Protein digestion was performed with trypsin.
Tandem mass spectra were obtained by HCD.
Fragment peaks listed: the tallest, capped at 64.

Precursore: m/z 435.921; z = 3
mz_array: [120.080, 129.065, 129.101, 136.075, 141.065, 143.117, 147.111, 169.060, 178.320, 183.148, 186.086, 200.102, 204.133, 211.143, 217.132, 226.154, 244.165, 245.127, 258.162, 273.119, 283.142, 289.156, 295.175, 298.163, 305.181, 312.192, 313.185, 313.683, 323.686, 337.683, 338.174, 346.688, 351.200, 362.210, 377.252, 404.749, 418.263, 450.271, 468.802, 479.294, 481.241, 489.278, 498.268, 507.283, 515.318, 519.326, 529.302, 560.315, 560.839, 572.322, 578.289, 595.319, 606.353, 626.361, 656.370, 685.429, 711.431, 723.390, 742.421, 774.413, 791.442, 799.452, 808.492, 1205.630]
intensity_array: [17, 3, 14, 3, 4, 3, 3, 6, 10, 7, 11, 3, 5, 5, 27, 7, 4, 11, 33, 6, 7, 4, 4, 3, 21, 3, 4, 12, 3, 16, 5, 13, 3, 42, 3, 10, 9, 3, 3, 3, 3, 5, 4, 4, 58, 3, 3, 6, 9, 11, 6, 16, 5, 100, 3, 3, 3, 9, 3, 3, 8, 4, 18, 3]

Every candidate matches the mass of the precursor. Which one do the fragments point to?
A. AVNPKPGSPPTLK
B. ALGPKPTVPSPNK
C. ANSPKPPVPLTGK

ANSPKPPVPLTGK, candidate C. Counting the matched b and y ions gives 1 for A, 2 for B and 18 for C.

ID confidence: 0.99
Identified fragments:
| m/z | ion |
|---|---|
| 129.10 | y(1)-H2O |
| 147.11 | y(1) |
| 169.06 | b(2)-NH3 |
| 183.15 | int(PL-CO) |
| 186.09 | b(2) |
| 204.13 | y(2) |
| 211.14 | int(PL) |
| 226.15 | int(PK) |
| 245.13 | a(3) |
| 258.16 | y(5)^2+ |
| 273.12 | b(3) |
| 289.16 | b(6)-H2O^2+ |
| 295.18 | int(SPK-H2O) |
| 298.16 | b(6)^2+ |
| 305.18 | y(3) |
| 312.19 | int(PLT) |
| 313.19 | int(SPK) |
| 337.68 | b(7)-H2O^2+ |
| 338.17 | b(7)-NH3^2+ |
| 346.69 | b(7)^2+ |
| 404.75 | y(8)^2+ |
| 418.26 | y(4) |
| 468.80 | y(9)^2+ |
| 481.24 | b(5)-NH3 |
| 498.27 | b(5) |
| 515.32 | y(5) |
| 519.33 | int(PKPPV) |
| 560.84 | y(11)^2+ |
| 578.29 | b(6)-NH3 |
| 595.32 | b(6) |
| 711.43 | y(7) |
| 774.41 | b(8)-NH3 |
| 791.44 | b(8) |
| 808.49 | y(8) |